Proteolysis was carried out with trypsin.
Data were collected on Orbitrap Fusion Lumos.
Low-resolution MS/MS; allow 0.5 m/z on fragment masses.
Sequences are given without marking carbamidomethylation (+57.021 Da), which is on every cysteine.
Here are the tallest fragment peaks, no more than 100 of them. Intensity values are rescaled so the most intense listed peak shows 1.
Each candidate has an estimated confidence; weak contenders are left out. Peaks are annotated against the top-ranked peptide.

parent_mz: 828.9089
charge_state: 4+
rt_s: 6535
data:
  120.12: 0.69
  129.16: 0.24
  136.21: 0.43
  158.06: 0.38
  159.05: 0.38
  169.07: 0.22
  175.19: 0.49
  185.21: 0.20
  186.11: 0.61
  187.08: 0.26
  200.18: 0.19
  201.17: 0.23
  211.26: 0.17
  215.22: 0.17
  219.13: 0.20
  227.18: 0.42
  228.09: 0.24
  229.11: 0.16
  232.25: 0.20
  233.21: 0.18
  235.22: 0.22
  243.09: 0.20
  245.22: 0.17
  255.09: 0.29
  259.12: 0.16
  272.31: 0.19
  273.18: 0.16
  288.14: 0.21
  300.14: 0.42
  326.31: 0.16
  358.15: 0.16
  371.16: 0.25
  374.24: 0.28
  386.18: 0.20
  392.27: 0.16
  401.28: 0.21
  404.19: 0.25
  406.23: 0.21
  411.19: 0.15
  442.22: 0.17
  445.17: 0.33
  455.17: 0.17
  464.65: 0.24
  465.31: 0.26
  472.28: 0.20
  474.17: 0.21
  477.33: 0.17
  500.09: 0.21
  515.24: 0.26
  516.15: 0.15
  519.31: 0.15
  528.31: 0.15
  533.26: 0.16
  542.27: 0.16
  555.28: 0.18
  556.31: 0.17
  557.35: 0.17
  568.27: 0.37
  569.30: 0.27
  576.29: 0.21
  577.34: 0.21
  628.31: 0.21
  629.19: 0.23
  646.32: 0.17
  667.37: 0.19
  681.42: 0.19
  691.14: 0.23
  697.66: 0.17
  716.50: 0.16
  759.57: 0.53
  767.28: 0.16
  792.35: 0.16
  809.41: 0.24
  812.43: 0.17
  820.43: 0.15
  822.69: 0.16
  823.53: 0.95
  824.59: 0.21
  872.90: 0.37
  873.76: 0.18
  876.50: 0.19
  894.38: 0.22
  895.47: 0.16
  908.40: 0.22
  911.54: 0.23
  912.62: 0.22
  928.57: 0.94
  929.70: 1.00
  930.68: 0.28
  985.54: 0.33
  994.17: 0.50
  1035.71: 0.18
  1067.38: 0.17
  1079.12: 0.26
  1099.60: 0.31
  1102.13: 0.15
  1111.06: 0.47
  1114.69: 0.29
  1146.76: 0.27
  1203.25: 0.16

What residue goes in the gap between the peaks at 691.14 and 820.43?
Peak-to-peak difference 129.29; matches glutamate (E), residue mass 129.04.

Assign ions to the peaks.
120.12 [imm. F], 136.21 [imm. Y], 158.06 [a2], 169.07 [b2-NH3], 175.19 [y1], 186.11 [b2], 245.22 [a3], 255.09 [b3-H2O], 386.18 [b4-H2O or y3-NH3], 404.19 [b4], 628.31 [b6-H2O], 646.32 [b6], 691.14 [y5], 759.57 [y12++], 792.35 [b7-NH3], 809.41 [b7], 820.43 [y6], 823.53 [y13++], 872.90 [y14++], 908.40 [b8], 929.70 [y15++], 994.17 [y16++], 1111.06 [y18++], 1146.76 [y19++], 1203.25 [y20++]

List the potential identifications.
{"NASMLEYVIASM(ox)QNVQALRPFLEQCIDR": "99%"}

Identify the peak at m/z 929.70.
Identity of m/z 929.70: y15++ - the last 15 residues (NVQALRPFLEQCIDR), charge 2+.

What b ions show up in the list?
b2, b4, b6, b7 and b8.

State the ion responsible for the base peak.
For m/z 929.70, the assignment is y15++: the last 15 residues (NVQALRPFLEQCIDR), charge 2+.